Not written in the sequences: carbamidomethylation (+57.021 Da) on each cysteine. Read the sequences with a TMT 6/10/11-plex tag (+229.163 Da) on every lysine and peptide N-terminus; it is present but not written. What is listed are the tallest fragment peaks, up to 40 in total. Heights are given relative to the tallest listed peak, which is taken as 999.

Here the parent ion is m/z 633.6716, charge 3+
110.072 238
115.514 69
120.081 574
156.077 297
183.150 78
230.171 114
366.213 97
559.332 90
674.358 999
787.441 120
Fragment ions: 156.077 -> y1 +H; 366.213 -> y3 +PI; 559.332 -> b3 +SLE; 674.358 -> b4 +D; 787.441 -> b5 +I; 110.072 -> imm(H); 120.081 -> imm(F); 230.171 -> whole tag
Rank 1: SLEDIFTVLDGNPIH
ID confidence: 90%
Elemental formula: C83[13C]4H136N19[15N]O27 | Monoisotopic mass: 1897.9988 Da | Precursor mass error: -3.1 ppm | Cleavages seen: 5 of 14 | Protein: Carnitine O-palmitoyltransferase 2, mitochondrial (cpt2, Q5U3U3) | Protein's organism: Danio rerio | Measured neutral mass: 1897.993 Da

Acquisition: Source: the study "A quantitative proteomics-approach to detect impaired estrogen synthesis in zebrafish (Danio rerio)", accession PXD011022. Sample organism: Danio rerio. The sample: material: liver; time: 21 days exposure. Cleavage enzyme: trypsin. Acquisition instrument: Q Exactive.